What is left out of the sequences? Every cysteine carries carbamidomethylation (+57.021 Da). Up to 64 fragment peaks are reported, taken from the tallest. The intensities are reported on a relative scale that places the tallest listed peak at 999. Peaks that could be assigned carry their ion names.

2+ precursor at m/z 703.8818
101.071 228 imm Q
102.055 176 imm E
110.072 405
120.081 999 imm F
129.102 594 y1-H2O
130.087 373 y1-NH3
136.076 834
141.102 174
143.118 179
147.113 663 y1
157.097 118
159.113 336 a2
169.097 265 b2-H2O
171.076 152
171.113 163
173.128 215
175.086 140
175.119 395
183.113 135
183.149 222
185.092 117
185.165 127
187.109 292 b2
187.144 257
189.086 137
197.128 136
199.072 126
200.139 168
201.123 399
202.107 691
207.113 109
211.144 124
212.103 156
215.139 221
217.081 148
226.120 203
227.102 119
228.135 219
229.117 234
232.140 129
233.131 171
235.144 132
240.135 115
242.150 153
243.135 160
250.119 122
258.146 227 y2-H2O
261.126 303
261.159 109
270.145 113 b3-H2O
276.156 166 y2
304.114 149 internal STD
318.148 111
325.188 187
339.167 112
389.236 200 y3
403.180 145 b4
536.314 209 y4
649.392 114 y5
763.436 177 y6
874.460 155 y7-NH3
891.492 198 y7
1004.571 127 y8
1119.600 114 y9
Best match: VSTDIQNLFLEK
Confidence: 99%
Calculated mass: 1405.7453 Da
Mass error: +2.7 ppm
Explained intensity: 41%
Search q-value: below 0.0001
Source protein: RAP domain-containing protein (fask-1, Q17532)
Location: 132-143
Measured neutral mass: 1405.749 Da

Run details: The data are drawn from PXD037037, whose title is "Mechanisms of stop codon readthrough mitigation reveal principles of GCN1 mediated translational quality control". Organisms in this study: Caenorhabditis elegans and Homo sapiens. The peptides result from digestion with trypsin. Instrument and fragmentation method: Q Exactive HF, HCD.